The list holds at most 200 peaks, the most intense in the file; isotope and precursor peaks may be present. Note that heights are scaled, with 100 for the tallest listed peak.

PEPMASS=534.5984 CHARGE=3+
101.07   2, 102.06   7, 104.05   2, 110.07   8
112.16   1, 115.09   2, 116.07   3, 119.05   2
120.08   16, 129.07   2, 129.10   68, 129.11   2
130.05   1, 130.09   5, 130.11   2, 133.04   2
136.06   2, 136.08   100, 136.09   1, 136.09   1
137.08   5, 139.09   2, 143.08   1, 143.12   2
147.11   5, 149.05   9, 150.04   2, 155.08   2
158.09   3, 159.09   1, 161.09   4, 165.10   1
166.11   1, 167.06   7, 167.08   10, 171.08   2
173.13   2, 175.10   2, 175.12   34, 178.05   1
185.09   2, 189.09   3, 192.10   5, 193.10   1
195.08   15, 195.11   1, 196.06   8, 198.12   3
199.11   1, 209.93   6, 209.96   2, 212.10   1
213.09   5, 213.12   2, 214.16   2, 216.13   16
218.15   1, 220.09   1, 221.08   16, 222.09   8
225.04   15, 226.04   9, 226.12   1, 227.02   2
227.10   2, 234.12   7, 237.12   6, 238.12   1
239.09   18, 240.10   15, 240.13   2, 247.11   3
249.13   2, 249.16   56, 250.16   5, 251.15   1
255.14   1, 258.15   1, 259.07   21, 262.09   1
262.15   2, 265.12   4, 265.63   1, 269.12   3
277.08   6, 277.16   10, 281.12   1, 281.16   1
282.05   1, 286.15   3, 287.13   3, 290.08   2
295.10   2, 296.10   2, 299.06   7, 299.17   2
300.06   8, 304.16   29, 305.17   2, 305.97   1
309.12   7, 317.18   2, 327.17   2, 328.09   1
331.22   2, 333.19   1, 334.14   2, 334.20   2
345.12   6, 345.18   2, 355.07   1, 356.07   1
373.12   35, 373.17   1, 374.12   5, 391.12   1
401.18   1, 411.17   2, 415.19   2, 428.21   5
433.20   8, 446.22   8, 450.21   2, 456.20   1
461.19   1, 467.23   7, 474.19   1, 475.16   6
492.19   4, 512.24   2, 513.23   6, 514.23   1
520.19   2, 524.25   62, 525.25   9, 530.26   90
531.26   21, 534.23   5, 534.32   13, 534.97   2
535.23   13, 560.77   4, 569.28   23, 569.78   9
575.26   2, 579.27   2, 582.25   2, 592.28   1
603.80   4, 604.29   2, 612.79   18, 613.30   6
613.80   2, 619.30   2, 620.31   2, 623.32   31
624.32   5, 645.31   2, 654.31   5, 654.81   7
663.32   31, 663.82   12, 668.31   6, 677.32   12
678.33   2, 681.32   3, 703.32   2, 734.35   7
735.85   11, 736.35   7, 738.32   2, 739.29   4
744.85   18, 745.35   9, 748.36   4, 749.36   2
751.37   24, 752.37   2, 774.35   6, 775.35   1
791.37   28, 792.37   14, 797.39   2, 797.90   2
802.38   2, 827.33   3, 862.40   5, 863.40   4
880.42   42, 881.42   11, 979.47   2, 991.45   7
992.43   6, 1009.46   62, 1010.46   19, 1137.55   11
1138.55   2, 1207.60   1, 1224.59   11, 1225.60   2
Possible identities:
#1 IYTSKEEQVGYER: almost certain, 99%
Modifications: none; Calculated mass: 1600.7733 Da; Precursor error: +0.0 ppm; Backbone bonds with an ion: 12 of 12; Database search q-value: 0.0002; Precursor neutral mass: 1600.773 Da; Order not shown by the fragments: none
Peak assignments:
ion	m/z
Q immonium	101.07
E immonium	102.06
R immonium	129.11
Y immonium	136.08
Y immonium+i	137.08
y1-17	158.09
TS-28 internal	161.09
TS-18 internal	171.08
y1	175.12
TS internal	189.09
SK-18 internal	198.12
SK internal	216.13
YT-28 internal	237.12
KE-18 internal	240.13
YT-18 internal	247.11
a2	249.16
a2+i	250.16
KE internal	258.15
YT internal	265.12
b2	277.16
y2-18	286.15
y2-17	287.13
TSK-18 internal	299.17
y2	304.16
y2+i	305.17
TSK internal	317.18
SKE-18 internal	327.17
SKE internal	345.18
TSKE internal	446.22
y3	467.23
y4	524.25
y4+i	525.25
y9-17(2+)	560.77
y9(2+)	569.28
y9(2+)+i	569.78
y10-18(2+)	603.80
y10-17(2+)	604.29
y10(2+)	612.79
y10(2+)+i	613.30
y10(2+)+2i	613.80
y5	623.32
y5+i	624.32
y11-18(2+)	654.31
y11-17(2+)	654.81
y11(2+)	663.32
y11(2+)+i	663.82
y6-17	734.35
y12-18(2+)	735.85
y12(2+)	744.85
y12(2+)+i	745.35
y6	751.37
y6+i	752.37
y7-18	862.40
y7-18+i	863.40
y7	880.42
y7+i	881.42
b8	979.47
y8-18	991.45
y8-17	992.43
y8	1009.46
y8+i	1010.46
y9	1137.55
y9+i	1138.55
y10	1224.59
y10+i	1225.60

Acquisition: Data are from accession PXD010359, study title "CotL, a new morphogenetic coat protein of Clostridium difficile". The sample comes from Clostridioides difficile 630. Experimental condition: strain: 630; material: spores; extract: total spore proteins, urea 8 M. For digestion, trypsin was used. Tandem mass spectra were obtained on Q Exactive HF by means of HCD fragmentation.